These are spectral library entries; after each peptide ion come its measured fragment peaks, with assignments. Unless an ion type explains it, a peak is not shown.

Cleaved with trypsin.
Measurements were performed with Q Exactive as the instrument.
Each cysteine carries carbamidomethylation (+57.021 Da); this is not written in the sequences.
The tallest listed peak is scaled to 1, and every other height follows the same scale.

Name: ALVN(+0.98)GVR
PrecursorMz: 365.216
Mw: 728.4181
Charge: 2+
mz: [658.39,545.30,528.28,446.24,429.21,428.23,331.21,273.16,272.12,213.16,185.16,185.13,175.12,158.09,157.13]
intensity: [0.03,1.00,0.04,0.72,0.09,0.02,0.38,0.03,0.02,0.02,0.11,0.35,0.14,0.03,0.74]
label: ["y6","y5","y5-NH3","y4","y4-NH3","y4-H2O","y3","y5²⁺","internal VN(+0.98)G","internal LV","internal LV-CO","b2","y1","y1-NH3","a2"]
Confidence: 90%
Could also be: ALVAAER - 5%